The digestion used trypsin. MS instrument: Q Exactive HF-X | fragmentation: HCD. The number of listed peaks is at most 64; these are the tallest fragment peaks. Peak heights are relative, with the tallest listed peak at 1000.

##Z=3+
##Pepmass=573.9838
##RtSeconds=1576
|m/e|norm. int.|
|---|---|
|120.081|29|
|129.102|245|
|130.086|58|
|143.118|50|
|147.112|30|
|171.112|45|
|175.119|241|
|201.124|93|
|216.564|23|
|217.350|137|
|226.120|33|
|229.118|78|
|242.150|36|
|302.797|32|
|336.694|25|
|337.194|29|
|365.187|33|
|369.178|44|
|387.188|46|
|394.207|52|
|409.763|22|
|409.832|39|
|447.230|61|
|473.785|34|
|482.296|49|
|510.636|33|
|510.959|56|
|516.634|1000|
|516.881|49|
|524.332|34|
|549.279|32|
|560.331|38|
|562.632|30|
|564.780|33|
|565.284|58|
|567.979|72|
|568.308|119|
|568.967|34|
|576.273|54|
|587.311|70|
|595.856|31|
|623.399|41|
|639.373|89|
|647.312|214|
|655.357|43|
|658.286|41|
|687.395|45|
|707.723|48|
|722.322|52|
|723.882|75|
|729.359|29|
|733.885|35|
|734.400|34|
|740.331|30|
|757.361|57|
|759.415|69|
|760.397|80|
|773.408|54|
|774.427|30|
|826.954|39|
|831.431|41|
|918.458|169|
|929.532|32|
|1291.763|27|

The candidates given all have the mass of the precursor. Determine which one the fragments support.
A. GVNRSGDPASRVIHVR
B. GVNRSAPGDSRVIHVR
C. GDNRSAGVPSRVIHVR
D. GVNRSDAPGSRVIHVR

Choice C (GDNRSAGVPSRVIHVR). The b and y ions that match come to 7 for A, 7 for B, 13 for C and 7 for D.

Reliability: 0.99
Peak labels:
y1	175.119
y8-NH3^2	473.785
y8^2	482.296
y14^3	516.634
y4	524.332
b11^2	549.279
y10^2	560.331
prec-H2O^3	567.979
prec-NH3^3	568.308
y11^2	595.856
y5	623.399
y12^2	639.373
b13^2	655.357
b7	658.286
b14^2	723.882
a8	729.359
b8-NH3	740.331
b8	757.361
b15^2	773.408